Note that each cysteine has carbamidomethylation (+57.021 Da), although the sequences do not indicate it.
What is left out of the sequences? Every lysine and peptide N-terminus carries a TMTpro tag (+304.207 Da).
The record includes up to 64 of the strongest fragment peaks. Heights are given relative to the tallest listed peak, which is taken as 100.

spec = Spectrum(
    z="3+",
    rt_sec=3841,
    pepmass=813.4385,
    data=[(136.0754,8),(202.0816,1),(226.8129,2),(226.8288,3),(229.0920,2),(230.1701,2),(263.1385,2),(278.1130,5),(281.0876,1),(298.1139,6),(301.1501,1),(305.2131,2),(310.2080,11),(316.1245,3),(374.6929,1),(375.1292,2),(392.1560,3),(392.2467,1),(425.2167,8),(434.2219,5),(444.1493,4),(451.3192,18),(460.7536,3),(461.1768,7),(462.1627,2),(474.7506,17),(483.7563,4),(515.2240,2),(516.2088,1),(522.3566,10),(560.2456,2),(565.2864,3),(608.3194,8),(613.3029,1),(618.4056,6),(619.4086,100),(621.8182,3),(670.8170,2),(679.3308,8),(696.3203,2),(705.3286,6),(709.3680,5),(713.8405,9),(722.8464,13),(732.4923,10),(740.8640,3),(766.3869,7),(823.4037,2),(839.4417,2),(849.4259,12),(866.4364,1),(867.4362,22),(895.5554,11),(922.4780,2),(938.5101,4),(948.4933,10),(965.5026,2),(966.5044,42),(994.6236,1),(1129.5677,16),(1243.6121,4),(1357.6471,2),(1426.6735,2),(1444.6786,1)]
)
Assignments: 451.3192 -> y(1) +K | 522.3566 -> y(2) +A | 619.4086 -> y(3) +P | 310.2080 -> y(3)(2+) | 732.4923 -> y(4) +I | 895.5554 -> y(5) +Y | 994.6236 -> y(6) +V | 392.2467 -> b(1) +S | 608.3194 -> b(3) +TD | 709.3680 -> b(4) +T | 766.3869 -> b(5) +G | 867.4362 -> b(6) +T | 966.5044 -> b(7) +V | 1129.5677 -> b(8) +Y | 1243.6121 -> b(9) +N | 1357.6471 -> b(10) +N | 1444.6786 -> b(11) +S | 849.4259 -> b(6)-18 | 948.4933 -> b(7)-18 | 1426.6735 -> b(11)-18 | 839.4417 -> a(6) | 938.5101 -> a(7) | 202.0816 -> int. NS | 229.0920 -> int. NN | 263.1385 -> int. VY | 278.1130 -> int. YN | 298.1139 -> int. NNS-18 | 301.1501 -> int. NSV | 316.1245 -> int. NNS | 392.1560 -> int. YNN | 136.0754 -> immonium Y | 305.2131 -> whole tag
Best candidate: STDTGTVYNNSVYIPAK
Probability correct: 0.99
Modified residues: only the fixed ones
Molecular formula: C96[13C]14H174N22[15N]4O35
Calculated monoisotopic mass: 2437.2986 Da
Explained intensity: 72%
Backbone bonds with an ion: 15 of 16
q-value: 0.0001
From protein: Uncharacterized protein (Bd3604, Q6MHE5)
Location: 172-188
Protein's organism: Bdellovibrio bacteriovorus
Residues the ladder does not order: T2-D3

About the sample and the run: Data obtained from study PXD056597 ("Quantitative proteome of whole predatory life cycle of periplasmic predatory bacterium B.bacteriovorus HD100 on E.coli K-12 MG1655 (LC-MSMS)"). The biological material was derived from Bdellovibrio bacteriovorus HD100. Conditions of this sample: strain: HD100 and K-12 MG1655; material: cell pellet; genotype: wild type; medium: Ca/HEPES buffer. Peptides were produced with trypsin as the protease. The mass spectrometer used for acquisition was Orbitrap Fusion Lumos.